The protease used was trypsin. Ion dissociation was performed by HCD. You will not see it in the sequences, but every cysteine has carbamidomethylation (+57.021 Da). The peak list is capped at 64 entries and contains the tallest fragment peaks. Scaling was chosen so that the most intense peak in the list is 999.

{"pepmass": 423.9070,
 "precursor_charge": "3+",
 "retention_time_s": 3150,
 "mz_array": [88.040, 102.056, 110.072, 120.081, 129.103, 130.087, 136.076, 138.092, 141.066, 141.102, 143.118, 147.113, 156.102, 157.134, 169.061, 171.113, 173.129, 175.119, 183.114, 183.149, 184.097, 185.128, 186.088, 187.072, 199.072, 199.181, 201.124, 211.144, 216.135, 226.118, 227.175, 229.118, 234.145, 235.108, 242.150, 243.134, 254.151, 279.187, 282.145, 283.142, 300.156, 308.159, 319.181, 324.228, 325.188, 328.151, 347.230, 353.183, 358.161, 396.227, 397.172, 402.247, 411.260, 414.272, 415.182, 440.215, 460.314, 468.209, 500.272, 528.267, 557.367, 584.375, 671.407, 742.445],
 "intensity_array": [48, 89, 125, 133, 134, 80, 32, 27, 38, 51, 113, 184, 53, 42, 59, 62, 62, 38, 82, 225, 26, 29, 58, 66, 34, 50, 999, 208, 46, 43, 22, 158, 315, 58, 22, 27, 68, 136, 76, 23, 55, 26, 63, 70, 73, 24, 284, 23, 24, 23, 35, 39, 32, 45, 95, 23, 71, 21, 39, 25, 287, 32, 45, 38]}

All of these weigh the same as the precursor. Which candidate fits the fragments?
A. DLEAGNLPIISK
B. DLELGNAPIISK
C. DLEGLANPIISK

Final answer: C, DLEGLANPIISK. b and y ions matched in the spectrum: 8 for A, 10 for B and 12 for C.

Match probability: 99%
Ions assigned: 88.040 a1 | 102.056 immonium E | 129.103 y1-H2O | 130.087 y1-NH3 | 143.118 internal GL-CO | 147.113 y1 | 157.134 internal LA-CO | 169.061 internal EG-H2O | 171.113 internal GL | 183.149 internal PI-CO | 185.128 internal LA | 186.088 internal AN | 187.072 internal EG | 199.181 internal II-CO | 201.124 a2 | 211.144 internal PI | 216.135 y2-H2O | 227.175 internal II | 229.118 b2 | 234.145 y2 | 242.150 internal GLA | 243.134 internal LE | 279.187 y5++ | 282.145 internal LEG-H2O | 283.142 internal ANP | 300.156 internal LEG | 324.228 internal PII | 325.188 internal NPI | 347.230 y3 | 358.161 b3 | 396.227 internal LANP | 397.172 b4-H2O | 411.260 internal PIIS | 415.182 b4 | 460.314 y4 | 500.272 a5 | 528.267 b5 | 557.367 y5 | 671.407 y6 | 742.445 y7